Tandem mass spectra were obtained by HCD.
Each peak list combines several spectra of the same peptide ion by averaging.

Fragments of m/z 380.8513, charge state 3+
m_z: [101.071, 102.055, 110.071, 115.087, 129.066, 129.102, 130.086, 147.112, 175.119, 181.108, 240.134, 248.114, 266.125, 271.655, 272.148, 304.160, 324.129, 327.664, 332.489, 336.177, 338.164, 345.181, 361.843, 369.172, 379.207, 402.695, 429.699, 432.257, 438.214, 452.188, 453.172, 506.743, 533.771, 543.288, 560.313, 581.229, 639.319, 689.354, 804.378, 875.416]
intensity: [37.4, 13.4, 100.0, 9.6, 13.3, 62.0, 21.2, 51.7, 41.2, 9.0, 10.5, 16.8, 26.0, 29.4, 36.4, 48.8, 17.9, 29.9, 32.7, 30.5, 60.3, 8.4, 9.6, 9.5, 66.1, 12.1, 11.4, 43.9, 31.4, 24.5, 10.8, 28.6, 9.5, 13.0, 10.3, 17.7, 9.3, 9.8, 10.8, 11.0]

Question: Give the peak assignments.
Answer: 175.119: y1 +R, 304.160: y2 +E, 432.257: y3 +K, 560.313: y4 +Q, 689.354: y5 +E, 345.181: y5^2+, 804.378: y6 +D, 402.695: y6^2+, 875.416: y7 +A, 438.214: y7^2+, 506.743: y8^2+ +H, 338.164: y8^3+, 361.843: y9^3+ +A, 129.066: b2 +GA, 266.125: b3 +H, 452.188: b5 +AD, 581.229: b6 +E, 543.288: y4-NH3, 271.655: y4-H2O^2+, 272.148: y4-NH3^2+, 336.177: y5-H2O^2+, 429.699: y7-NH3^2+, 248.114: b3-H2O, 101.071: a2, 324.129: internal-HAD, 453.172: internal-HADE, 102.055: imm(E), 110.071: imm(H)

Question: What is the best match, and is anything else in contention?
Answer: GAHADEQKER
Reliability: confident
Not ruled out: n/a